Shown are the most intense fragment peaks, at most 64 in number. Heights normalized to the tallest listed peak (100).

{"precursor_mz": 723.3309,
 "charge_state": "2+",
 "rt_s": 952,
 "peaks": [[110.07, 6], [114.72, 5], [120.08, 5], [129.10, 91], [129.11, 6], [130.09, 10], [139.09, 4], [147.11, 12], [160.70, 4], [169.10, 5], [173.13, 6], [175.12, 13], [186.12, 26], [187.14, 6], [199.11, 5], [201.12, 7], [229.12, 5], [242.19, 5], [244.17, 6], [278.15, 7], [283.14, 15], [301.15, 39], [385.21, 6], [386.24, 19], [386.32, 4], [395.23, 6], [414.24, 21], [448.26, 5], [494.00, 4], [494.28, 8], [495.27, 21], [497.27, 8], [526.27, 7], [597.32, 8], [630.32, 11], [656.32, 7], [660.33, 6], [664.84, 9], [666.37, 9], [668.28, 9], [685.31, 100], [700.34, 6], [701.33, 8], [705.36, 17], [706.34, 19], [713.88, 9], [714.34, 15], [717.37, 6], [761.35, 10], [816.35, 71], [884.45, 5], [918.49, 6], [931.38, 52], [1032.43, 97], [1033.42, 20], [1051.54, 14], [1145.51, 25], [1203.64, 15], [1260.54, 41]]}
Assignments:
- H immonium, 110.07
- R immonium, 129.11
- b2-NH3, 169.10
- y1, 175.12
- b2, 186.12
- b3-H2O, 283.14
- b3, 301.15
- a4, 386.24
- b4, 414.24
- b5-H2O, 497.27
- b6, 630.32
- y5-NH3, 668.28
- y5, 685.31
- b7, 761.35
- y6, 816.35
- y7, 931.38
- y8, 1032.43
- y9, 1145.51
- y10, 1260.54
What it could be:
#1 GKDITDMPM[Oxidation]HER, almost certain, 99%
PTMs: oxidation on M9; Elemental formula: C58H96N18O21S2; Calculated mass: 1444.6439 Da; Precursor error: +2.3 ppm; Intensity explained: 58%; Backbone bonds with an ion: 7 of 11; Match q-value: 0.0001; Protein's organism: Methanococcus maripaludis; Neutral mass: 1444.647 Da; Residues the ladder does not order: G1-K2, P8-E11

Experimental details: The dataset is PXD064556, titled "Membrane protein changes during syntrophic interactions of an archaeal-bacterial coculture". Species in the dataset: Nitratidesulfovibrio vulgaris str. Hildenborough and Methanococcus maripaludis S2. The sample: treatment: monoculture; material: whole cells; medium: CCMA medium, anaerobic, 37 °C; time: stationary phase. The protease here was trypsin. Spectra from Orbitrap Exploris 480, fragmentation method HCD.